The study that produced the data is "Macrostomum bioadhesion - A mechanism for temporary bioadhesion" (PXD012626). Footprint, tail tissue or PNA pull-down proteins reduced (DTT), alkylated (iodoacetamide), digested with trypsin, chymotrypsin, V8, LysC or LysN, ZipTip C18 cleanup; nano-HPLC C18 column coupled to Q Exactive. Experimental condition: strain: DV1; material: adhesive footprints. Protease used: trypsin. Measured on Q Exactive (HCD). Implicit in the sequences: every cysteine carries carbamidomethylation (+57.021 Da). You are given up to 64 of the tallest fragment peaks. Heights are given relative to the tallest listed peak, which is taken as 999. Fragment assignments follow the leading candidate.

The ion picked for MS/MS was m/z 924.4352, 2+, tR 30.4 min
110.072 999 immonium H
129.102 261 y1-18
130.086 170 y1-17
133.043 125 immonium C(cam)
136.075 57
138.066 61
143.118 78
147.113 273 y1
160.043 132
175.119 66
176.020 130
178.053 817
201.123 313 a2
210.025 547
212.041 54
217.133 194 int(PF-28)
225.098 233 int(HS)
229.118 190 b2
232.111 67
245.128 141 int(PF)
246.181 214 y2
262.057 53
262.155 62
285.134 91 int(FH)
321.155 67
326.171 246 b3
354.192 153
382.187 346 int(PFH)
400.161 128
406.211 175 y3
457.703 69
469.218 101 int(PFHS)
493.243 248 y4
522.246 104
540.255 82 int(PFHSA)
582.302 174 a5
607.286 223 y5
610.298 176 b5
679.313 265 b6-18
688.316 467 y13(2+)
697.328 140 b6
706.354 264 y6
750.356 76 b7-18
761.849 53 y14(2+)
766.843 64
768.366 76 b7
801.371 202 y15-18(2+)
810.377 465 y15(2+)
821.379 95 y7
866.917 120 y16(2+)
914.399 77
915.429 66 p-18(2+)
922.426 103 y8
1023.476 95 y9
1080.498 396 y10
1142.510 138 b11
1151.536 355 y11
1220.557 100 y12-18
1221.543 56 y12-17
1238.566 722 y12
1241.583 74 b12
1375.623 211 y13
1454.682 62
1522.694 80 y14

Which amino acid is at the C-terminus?
K, lysine.

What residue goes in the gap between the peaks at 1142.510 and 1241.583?
The distance between the peaks is 99.073, which fits the residue mass of valine (V), 99.068.

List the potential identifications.
1. DLPFHSAGTTDVNSCVK, 0.99